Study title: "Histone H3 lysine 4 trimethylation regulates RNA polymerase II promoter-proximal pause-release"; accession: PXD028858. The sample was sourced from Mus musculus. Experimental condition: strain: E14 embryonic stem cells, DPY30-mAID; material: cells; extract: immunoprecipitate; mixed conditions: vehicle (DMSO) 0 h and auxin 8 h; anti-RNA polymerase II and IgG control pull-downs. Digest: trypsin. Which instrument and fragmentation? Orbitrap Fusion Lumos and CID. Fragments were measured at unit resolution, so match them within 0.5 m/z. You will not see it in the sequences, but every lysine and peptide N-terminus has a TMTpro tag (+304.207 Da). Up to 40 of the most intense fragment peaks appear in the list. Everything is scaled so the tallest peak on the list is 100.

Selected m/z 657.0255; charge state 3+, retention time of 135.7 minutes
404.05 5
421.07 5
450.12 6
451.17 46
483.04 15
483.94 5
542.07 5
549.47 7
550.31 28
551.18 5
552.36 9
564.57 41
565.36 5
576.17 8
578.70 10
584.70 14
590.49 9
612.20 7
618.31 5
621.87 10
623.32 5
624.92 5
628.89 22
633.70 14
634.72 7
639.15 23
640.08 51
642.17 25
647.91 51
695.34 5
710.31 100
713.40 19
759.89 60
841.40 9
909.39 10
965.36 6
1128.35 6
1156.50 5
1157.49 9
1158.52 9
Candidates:
1) SSPEM[Oxidation]LYQYVK (90%)
PTMs: oxidation on M5
Monoisotopic mass: 1968.0523 Da
Intensity explained: 54%
Bond coverage: 6 of 10
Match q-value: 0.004
Protein's organism: Mus musculus
Measured neutral mass: 1968.055 Da
Stretches of unproven order: S1-P3, E4-L6
Fragment annotation: b9^2 710.31, b10^2 759.89, y1 or a2 451.17, b7^2 564.57, y2 550.31, b8^2 628.89, y3 713.40, b6^2 483.04, y4 841.40, b3 576.17, b6 965.36, b7 1128.35, y3-18 695.34, y2 isotope 551.18